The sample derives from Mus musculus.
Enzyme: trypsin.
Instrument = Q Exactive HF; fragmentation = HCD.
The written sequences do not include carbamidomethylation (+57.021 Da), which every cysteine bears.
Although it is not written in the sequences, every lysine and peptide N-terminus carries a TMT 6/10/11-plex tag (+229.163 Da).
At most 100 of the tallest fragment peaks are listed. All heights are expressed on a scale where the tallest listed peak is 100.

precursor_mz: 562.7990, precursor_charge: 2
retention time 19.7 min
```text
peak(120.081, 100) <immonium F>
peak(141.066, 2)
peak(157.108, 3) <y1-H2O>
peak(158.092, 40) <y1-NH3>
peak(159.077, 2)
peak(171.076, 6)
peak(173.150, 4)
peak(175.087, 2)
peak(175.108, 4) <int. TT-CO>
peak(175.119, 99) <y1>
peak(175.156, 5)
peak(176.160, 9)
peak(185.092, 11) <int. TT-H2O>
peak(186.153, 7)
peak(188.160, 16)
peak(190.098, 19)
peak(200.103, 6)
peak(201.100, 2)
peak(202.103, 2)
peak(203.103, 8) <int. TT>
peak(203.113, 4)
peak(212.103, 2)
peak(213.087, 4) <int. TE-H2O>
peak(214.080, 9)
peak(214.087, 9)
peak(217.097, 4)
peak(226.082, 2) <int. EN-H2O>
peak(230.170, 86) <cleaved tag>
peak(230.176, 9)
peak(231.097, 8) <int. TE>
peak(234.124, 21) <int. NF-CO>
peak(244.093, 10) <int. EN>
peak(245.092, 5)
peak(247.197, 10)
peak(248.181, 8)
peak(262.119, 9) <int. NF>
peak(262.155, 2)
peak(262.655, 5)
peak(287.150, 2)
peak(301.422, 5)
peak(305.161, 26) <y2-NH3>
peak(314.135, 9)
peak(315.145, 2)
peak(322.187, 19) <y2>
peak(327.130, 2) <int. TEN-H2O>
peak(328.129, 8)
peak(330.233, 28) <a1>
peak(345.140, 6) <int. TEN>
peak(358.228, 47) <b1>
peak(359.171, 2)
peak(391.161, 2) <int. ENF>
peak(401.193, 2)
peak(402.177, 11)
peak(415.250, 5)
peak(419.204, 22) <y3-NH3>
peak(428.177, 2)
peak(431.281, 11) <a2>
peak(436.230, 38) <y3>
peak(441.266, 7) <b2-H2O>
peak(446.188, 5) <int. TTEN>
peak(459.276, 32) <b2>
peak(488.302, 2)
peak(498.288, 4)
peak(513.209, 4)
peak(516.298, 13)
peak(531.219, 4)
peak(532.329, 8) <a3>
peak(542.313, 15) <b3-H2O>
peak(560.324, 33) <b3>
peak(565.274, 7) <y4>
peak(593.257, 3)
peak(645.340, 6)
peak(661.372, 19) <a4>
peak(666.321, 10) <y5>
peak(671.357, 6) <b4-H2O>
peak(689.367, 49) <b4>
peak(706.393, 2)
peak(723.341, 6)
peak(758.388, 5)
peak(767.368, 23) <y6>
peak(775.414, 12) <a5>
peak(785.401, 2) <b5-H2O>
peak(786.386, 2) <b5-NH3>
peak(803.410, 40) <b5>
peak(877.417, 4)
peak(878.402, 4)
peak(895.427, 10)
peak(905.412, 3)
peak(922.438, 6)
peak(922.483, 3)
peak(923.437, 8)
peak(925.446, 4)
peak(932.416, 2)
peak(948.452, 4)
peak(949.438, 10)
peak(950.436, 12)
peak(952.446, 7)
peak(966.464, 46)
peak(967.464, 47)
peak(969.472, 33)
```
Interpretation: QTTENFR, firm
PTMs: only the fixed ones
Matched intensity: 66%
Protein match: Rho GTPase-activating protein 39 (Arhgap39, P59281)
Position in protein: 784-790
Protein's organism: Mus musculus